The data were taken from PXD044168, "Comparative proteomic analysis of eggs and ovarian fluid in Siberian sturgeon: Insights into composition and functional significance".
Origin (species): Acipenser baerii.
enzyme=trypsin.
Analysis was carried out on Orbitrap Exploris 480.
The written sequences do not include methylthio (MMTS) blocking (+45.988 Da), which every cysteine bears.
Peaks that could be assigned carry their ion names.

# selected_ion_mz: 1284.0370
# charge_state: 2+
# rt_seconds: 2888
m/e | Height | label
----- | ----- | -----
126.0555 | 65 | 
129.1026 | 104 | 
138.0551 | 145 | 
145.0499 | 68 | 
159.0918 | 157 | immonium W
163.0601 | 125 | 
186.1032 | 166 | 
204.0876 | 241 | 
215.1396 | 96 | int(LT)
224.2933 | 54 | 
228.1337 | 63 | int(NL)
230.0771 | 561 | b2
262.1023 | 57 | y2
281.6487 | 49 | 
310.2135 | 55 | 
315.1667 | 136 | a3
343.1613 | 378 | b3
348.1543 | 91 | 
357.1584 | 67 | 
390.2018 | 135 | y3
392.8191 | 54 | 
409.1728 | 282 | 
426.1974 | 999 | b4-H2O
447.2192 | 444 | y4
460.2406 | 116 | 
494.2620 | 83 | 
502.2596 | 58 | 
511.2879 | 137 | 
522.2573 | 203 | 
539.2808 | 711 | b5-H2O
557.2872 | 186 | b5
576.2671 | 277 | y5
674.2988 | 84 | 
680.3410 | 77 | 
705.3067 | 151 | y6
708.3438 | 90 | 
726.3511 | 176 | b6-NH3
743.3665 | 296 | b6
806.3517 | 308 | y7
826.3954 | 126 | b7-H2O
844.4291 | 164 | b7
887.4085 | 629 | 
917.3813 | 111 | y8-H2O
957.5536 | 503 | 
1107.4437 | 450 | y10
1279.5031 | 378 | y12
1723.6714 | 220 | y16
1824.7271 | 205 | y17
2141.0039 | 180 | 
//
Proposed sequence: DNLTLWTSDNQGDGDETEEGKEN
Confidence: 99%
Next best: none
Modifications: none; Calculated mass: 2566.0579 Da; Matched intensity: 65%; Stretches of unproven order: D1-N2, T4-L5, S8-Q11, G12-D13, G14-E16, E22-N23